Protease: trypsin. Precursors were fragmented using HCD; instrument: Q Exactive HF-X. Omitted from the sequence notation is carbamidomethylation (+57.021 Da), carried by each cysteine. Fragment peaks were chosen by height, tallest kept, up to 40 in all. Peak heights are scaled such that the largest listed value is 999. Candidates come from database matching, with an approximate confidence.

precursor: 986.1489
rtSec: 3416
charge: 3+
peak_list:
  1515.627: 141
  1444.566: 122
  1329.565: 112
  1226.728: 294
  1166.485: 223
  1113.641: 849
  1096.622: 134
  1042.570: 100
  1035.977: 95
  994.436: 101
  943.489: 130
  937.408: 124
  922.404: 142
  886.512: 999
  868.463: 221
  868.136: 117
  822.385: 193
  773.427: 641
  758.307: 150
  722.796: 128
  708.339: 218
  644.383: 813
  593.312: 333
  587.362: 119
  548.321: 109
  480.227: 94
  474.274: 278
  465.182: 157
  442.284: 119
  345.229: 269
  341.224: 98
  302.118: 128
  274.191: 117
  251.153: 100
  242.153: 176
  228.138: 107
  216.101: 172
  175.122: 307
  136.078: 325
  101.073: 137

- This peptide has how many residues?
  It has 27 residues.

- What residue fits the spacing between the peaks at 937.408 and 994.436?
  Gap: 57.028 | Match: glycine (G) | Residue mass: 57.021

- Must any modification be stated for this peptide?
  Yes - deamidation on N8.

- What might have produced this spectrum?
  HLNDIDNN(deam)GGDYDASQIQVLEGLEAVR, confident

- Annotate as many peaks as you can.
  175.122 = y1 +R | 274.191 = y2 +V | 345.229 = y3 +A | 474.274 = y4 +E | 587.362 = y5 +L | 644.383 = y6 +G | 773.427 = y7 +E | 886.512 = y8 +L | 1113.641 = y10 +QV | 1226.728 = y11 +I | 251.153 = b2 +HL | 480.227 = b4 +ND | 593.312 = b5 +I | 708.339 = b6 +D | 822.385 = b7 +N | 937.408 = b8 +N(deam) | 994.436 = b9 +G | 1166.485 = b11 +GD | 1329.565 = b12 +Y | 722.796 = b13^2 +D | 1515.627 = b14 +A | 758.307 = b14^2 | 922.404 = b17^2 +SQI | 1035.977 = b19^2 +QV | 1096.622 = y10-NH3 | 548.321 = y10-H2O^2 | 216.101 = internal SQ | 228.138 = internal LN | 242.153 = internal QI | 341.224 = internal IQV | 101.073 = Q immonium | 136.078 = Y immonium

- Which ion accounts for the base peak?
  m/z 886.512, ion y8, the last 8 residues (LEGLEAVR), charge 1+.

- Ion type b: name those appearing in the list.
  b2, b4, b5, b6, b7, b8, b9, b11, b12, b13, b14, b17 and b19.

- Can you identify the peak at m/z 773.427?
  m/z 773.427 is due to y7, that is, the last 7 residues (EGLEAVR), charge 1+.